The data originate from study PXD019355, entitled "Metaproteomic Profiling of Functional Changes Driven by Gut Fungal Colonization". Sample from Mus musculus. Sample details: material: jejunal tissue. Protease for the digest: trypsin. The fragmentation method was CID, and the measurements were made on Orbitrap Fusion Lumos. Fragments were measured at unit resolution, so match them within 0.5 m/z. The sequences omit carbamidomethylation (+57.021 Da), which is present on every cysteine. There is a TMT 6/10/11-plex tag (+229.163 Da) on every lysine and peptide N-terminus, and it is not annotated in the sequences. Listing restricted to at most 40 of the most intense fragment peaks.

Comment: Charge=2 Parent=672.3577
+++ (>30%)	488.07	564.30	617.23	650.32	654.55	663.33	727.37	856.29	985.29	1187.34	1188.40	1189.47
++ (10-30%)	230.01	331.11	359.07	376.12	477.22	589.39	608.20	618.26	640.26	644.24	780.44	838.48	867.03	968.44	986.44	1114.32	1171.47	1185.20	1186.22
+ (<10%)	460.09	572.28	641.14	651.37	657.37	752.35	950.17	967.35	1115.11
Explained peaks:
m/z 331.11: a(1)+
m/z 359.07: b(1)+
m/z 376.12: y(1)+
m/z 460.09: a(2)+
m/z 477.22: y(2)+
m/z 488.07: b(2)+
m/z 564.30: y(3)+
m/z 617.23: b(3)+
m/z 618.26: b(3)+ isotope
m/z 663.33: precursor-H2O++
m/z 727.37: y(4)+
m/z 780.44: b(4)+
m/z 856.29: y(5)+
m/z 867.03: b(5)+
m/z 950.17: b(6)-H2O+
m/z 967.35: y(6)-H2O+
m/z 968.44: b(6)+ or y(6)-NH3+
m/z 985.29: y(6)+
m/z 986.44: y(6)+ isotope
Candidate sequences:
1) EEEYSTK | almost certain, 99%
Molecular formula: C53[13C]8H96N10[15N]2O21; Precursor mass error: -1.0 ppm; Matched intensity: 55%; Bond coverage: 6 of 6; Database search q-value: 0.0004; Observed mass: 1342.701 Da